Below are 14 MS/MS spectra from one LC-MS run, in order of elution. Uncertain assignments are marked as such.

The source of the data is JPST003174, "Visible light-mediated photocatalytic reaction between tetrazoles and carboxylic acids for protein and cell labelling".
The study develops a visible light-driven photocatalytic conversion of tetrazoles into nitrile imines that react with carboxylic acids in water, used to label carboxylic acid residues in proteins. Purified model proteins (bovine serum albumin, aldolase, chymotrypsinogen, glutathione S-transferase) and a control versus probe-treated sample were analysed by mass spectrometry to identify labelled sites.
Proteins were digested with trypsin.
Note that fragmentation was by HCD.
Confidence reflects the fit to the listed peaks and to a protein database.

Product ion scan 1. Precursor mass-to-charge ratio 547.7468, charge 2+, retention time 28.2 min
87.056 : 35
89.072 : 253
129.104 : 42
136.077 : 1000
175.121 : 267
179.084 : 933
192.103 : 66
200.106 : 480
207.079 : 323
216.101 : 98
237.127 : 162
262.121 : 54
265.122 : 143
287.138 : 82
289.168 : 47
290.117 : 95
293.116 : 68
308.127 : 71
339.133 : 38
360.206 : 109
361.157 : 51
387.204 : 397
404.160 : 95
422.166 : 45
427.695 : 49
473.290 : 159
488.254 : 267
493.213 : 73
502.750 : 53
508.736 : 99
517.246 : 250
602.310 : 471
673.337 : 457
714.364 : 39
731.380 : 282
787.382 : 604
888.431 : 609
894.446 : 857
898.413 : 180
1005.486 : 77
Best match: (+43.01)-YTNANTPDR (strong)
Mods: carbamylation on the N-terminus; Calculated mass: 1093.4789 Da; Error: +0.2 ppm; Share of listed intensity explained: 57%; Cleavages seen: 7 of 8; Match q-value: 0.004
Peak assignments:
87.056  immonium N
136.077  immonium Y
175.121  y1
179.084  a1
207.079  b1
216.101  TN internal
287.138  TNA internal
290.117  b2-H2O
308.127  b2
387.204  y3
404.160  b3-H2O
488.254  y4
493.213  b4
673.337  y6
787.382  y7
888.431  y8

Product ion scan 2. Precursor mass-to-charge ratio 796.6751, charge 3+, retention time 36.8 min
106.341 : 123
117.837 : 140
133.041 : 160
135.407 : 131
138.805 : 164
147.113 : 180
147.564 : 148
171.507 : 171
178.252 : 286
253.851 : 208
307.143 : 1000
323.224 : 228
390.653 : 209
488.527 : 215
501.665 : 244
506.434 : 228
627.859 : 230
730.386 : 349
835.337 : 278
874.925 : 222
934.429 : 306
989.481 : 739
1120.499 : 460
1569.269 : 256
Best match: AM(+15.99)IC(+57.02)AGASGVSSC(+57.02)MGDSGGPLVC(+57.02)K (moderate); or AMIC(+57.02)AGASGVSSC(+57.02)M(+15.99)GDSGGPLVC(+57.02)K (very weak)
Localization is not certain.
Peak assignments (first sequence):
133.041  immonium C(cam)
147.113  y1
307.143  y2
730.386  y7
835.337  b9
934.429  b10
989.481  y10
1120.499  y11

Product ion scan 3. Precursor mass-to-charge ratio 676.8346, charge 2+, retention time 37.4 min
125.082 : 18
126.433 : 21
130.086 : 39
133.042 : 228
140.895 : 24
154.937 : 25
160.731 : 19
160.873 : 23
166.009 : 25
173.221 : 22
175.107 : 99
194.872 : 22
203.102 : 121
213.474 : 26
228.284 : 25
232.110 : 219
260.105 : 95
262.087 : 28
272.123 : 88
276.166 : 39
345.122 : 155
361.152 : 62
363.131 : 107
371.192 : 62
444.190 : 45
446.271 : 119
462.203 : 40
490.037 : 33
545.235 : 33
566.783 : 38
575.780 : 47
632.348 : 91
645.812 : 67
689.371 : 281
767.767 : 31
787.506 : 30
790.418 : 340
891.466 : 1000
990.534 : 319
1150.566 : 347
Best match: TTC(+57.02)VTTGWGLTR (very strong)
Mods: carbamidomethylation on C3; Calculated mass: 1351.6554 Da; Error: -0.6 ppm; Share of listed intensity explained: 87%; Cleavages seen: 8 of 11; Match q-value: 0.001; Specificity: one end was not made by the enzyme
Peak assignments:
133.042  immonium C(cam)
175.107  a2
203.102  b2
232.110  C(+57.02)V-CO internal
260.105  C(+57.02)V internal
262.087  TC(+57.02) internal
276.166  y2
345.122  b3-H2O
361.152  TC(+57.02)V internal
363.131  b3
444.190  b4-H2O
446.271  y4
462.203  b4
545.235  b5-H2O
566.783  y10-H2O²⁺
575.780  y10²⁺
632.348  y5
689.371  y6
790.418  y7
891.466  y8
990.534  y9
1150.566  y10

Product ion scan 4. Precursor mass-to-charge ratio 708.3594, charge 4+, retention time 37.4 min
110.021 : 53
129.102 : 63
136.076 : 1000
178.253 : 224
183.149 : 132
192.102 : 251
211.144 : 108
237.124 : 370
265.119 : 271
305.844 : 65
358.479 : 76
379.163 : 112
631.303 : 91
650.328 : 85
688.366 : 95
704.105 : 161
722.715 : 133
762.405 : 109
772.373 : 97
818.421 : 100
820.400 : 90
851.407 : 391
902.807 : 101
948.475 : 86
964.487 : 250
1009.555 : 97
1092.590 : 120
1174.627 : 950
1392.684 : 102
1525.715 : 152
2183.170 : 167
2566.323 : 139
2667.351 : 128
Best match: YTNAN(-17.03)TPDRLQQASLPLLSNTNC(+57.02)KK (very weak)
Peak assignments:
129.102  y1-H2O
136.076  immonium Y
183.149  LP-CO internal
211.144  LP internal
237.124  a2
265.119  b2
379.163  b3
650.328  y5
704.105  precursor-NH3⁴⁺
772.373  b14²⁺
820.400  b15-NH3²⁺
851.407  y7
964.487  y8
1174.627  y10
1525.715  b14-H2O
2183.170  y19
2566.323  y23
2667.351  y24

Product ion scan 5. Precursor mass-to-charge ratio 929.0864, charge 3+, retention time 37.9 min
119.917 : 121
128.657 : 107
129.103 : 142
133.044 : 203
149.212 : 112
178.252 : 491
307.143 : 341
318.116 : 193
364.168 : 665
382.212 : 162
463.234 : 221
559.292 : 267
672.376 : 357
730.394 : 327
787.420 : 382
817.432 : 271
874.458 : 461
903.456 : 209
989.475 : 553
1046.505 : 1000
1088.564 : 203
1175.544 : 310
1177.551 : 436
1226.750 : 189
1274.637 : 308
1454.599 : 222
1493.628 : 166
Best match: unassigned

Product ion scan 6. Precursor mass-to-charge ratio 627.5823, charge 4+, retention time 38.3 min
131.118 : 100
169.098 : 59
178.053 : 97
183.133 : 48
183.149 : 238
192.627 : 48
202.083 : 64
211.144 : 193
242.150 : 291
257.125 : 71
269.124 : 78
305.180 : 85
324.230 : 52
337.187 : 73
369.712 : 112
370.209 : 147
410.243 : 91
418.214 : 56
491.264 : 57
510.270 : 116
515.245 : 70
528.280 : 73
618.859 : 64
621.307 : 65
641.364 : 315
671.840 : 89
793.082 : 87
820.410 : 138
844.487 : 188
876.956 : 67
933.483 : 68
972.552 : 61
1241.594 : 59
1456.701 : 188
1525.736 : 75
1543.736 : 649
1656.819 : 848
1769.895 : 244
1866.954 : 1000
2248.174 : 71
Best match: LQQASLPLLSNTNC(+57.02)K(+57.02)KYWGTK (very weak); or LQQASLPLLSNTNC(+57.02)KK(+57.02)YWGTK (very weak)
Localization is not certain.
Peak assignments (first sequence):
183.149  LP-CO internal
202.083  SN internal
211.144  LP internal
242.150  b2
257.125  QQ internal
305.180  y3
324.230  LPL internal
370.209  b3
491.264  y4
510.270  b5-H2O
515.245  y12³⁺
528.280  b5
621.307  y9²⁺
641.364  b6
671.840  y10²⁺
820.410  y13-NH3²⁺
876.956  y14-NH3²⁺
1241.594  y9
1456.701  y11
1525.736  y12-H2O
1543.736  y12
1656.819  y13
1769.895  y14
1866.954  y15
2248.174  y19-H2O

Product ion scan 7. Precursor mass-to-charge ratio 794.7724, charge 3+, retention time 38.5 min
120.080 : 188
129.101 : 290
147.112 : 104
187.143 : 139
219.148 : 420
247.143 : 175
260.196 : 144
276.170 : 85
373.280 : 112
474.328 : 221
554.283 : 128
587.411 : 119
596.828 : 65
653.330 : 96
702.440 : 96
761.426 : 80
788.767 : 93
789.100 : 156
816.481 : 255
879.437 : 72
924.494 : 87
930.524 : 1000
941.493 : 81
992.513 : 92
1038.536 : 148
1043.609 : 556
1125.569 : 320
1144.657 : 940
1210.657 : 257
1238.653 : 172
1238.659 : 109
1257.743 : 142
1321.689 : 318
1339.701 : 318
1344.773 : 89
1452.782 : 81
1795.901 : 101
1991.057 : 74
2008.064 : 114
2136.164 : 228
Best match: VFKNSK(+57.02)YNSLTINNDITLLK (weak); or VFK(+57.02)NSKYNSLTINNDITLLK (very weak)
Localization is not certain.
Peak assignments (first sequence):
120.080  immonium F
129.101  y1-H2O
147.112  y1
187.143  y3²⁺
219.148  a2
247.143  b2
260.196  y2
276.170  FK internal
373.280  y3
474.328  y4
554.283  b9-H2O²⁺
587.411  y5
702.440  y6
761.426  b6
788.767  precursor-H2O³⁺
789.100  precursor-NH3³⁺
816.481  y7
924.494  b7
930.524  y8
1038.536  b8
1043.609  y9
1125.569  b9
1144.657  y10
1210.657  a10
1238.653  b10
1257.743  y11
1321.689  b11-H2O
1339.701  b11
1344.773  y12
1452.782  b12
1795.901  b15
1991.057  y17-NH3
2008.064  y17
2136.164  y18

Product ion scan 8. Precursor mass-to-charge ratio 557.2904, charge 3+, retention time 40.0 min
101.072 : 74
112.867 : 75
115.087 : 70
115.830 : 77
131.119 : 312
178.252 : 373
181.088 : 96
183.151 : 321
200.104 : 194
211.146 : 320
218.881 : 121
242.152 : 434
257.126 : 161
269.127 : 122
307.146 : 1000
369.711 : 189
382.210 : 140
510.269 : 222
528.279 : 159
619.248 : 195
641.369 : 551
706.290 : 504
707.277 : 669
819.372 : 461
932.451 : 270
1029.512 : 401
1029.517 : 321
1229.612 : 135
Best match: LQQASLPLLSN(-17.03)TNC(+57.02)K (very weak); or LQQASLPLLSNTN(-17.03)C(+57.02)K (very weak)
Localization is not certain.
Peak assignments (first sequence):
101.072  immonium Q
183.151  LP-CO internal
200.104  QA internal
211.146  LP internal
242.152  b2
257.126  QQ internal
307.146  y2
510.269  b5-H2O
528.279  b5
619.248  y5
641.369  b6
706.290  y6
819.372  y7
932.451  y8
1029.512  y9
1229.612  y11

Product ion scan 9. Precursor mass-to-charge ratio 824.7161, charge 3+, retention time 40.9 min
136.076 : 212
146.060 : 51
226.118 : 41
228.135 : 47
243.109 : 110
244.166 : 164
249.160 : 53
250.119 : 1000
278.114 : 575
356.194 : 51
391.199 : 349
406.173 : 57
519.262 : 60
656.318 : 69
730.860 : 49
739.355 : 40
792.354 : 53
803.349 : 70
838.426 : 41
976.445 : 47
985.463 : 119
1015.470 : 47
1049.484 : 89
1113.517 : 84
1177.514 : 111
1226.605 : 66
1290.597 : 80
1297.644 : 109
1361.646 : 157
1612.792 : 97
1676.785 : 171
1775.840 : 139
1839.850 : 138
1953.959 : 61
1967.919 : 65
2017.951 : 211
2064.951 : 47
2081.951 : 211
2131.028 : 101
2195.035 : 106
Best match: NYINQYSEVAIQM(+31.99)VMHM(+15.99)QPK (weak); or NYINQYSEVAIQMVM(+31.99)HM(+15.99)QPK (very weak)
Localization is not certain.
Protein: Prosaposin (PSAP, P26779); Species: Bos taurus
Peak assignments (first sequence):
136.076  immonium Y
226.118  QP internal
228.135  IN internal
243.109  NQ internal
244.166  y2
250.119  a2
278.114  b2
356.194  INQ internal
391.199  b3
406.173  NQY internal
519.262  y4
656.318  y5
730.860  y12²⁺
985.463  y8-CH4SO
1113.517  y9-CH4SO
1177.514  y9
1226.605  y10-CH4SO
1290.597  y10
1297.644  y11-CH4SO
1361.646  y11
1612.792  y14-CH4SO
1676.785  y14
1775.840  y15-CH4SO
1839.850  y15
1967.919  y16
2017.951  y17-CH4SO
2081.951  y17
2131.028  y18-CH4SO
2195.035  y18

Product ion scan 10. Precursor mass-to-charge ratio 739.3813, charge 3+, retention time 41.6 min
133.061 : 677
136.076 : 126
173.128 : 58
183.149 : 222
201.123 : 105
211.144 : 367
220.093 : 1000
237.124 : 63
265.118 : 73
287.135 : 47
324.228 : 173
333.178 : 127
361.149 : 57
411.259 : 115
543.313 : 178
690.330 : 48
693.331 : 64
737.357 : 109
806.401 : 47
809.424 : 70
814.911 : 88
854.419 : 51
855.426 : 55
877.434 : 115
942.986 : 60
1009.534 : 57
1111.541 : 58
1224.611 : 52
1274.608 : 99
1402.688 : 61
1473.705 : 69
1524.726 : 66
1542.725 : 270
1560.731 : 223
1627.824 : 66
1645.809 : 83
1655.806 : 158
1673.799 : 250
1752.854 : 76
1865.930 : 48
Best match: YTNANTPDRLQQASLPLLSN (strong)
Mods: none; Calculated mass: 2215.1233 Da; Error: -0.6 ppm; Share of listed intensity explained: 80%; Cleavages seen: 8 of 19; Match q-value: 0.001; Specificity: one end was not made by the enzyme
Peak assignments:
133.061  y1
136.076  immonium Y
173.128  SL-CO internal
183.149  LP-CO internal
201.123  SL internal
211.144  LP internal
220.093  y2
237.124  a2
265.118  b2
287.135  TNA internal
324.228  LPL internal
333.178  y3
361.149  b3-H2O
411.259  SLPL internal
543.313  y5
693.331  b12-NH3²⁺
737.357  b13²⁺
877.434  b16-NH3²⁺
1274.608  b11
1473.705  b13
1542.725  b14-H2O
1560.731  b14
1655.806  b15-H2O
1752.854  b16-H2O

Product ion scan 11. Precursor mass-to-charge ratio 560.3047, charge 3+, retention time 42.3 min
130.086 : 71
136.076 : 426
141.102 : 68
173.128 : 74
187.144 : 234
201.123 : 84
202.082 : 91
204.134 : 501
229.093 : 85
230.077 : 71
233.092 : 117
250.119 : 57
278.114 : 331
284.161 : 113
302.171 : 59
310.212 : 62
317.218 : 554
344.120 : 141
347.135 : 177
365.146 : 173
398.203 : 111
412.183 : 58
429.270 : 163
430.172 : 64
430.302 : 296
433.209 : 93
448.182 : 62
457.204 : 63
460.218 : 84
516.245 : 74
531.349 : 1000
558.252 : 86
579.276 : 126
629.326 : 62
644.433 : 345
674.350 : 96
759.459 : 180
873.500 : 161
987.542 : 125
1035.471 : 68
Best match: none found

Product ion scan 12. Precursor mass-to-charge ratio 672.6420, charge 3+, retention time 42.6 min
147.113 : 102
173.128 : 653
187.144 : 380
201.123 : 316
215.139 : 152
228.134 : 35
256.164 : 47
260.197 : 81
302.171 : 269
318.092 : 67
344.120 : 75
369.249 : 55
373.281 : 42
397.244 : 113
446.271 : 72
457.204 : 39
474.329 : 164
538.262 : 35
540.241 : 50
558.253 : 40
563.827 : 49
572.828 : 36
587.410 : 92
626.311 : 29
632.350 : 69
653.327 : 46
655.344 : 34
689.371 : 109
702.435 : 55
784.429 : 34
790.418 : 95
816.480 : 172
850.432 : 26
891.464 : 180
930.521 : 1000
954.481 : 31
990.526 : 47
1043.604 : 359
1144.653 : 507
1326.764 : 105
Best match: SDDFAAGTTC(+57.02)VTTGWGLTR (strong)
Mods: carbamidomethylation on C10; Calculated mass: 2014.9055 Da; Error: -0.6 ppm; Share of listed intensity explained: 11%; Cleavages seen: 8 of 18; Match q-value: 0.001; Specificity: one end was not made by the enzyme
Peak assignments:
318.092  b3
446.271  y4
626.311  y11²⁺
632.350  y5
689.371  y6
790.418  y7
891.464  y8
990.526  y9

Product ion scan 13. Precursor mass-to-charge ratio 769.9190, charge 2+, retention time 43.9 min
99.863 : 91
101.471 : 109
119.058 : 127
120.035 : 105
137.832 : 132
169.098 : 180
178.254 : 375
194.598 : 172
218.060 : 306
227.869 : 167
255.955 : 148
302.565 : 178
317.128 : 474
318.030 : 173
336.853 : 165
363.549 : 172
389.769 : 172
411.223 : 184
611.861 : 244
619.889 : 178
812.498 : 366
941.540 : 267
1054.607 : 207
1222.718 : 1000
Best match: C(+57.02)GVPAIQ(+0.98)PVLSGLAR (strong)
Mods: carbamidomethylation on C1 and deamidation on Q7; Calculated mass: 1537.8286 Da; Error: -3.4 ppm; Share of listed intensity explained: 53%; Cleavages seen: 4 of 14; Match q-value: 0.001
Peak assignments:
169.098  PA internal
218.060  b2
317.128  b3
411.223  PAIQ(+0.98) internal
611.861  y12²⁺
812.498  y8
941.540  y9
1222.718  y12

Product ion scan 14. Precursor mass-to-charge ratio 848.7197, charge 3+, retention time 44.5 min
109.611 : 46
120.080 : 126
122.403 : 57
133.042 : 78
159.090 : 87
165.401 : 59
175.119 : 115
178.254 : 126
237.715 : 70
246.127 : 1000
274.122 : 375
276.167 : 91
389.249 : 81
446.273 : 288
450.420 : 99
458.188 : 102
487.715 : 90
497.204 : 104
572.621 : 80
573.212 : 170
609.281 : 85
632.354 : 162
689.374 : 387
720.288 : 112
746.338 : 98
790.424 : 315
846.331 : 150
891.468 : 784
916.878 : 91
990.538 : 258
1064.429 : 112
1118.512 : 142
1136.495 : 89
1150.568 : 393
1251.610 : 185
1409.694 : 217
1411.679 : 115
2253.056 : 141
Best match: C(+57.02)LPSASDDFAAGTTC(+57.02)VTTGWGLTR (very strong)
Mods: carbamidomethylation on C1 and carbamidomethylation on C15; Calculated mass: 2543.1421 Da; Error: -1.9 ppm; Share of listed intensity explained: 77%; Cleavages seen: 15 of 23; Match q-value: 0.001; Specificity: one end was not made by the enzyme
Peak assignments:
120.080  immonium F
133.042  a1
159.090  immonium W
175.119  y1
246.127  a2
274.122  b2
276.167  y2
389.249  y3
446.273  y4
458.188  PSASD internal
573.212  PSASDD internal
632.354  y5
689.374  y6
790.424  y7
846.331  b8
891.468  y8
990.538  y9
1064.429  b10
1150.568  y10
1251.610  y11
1409.694  y13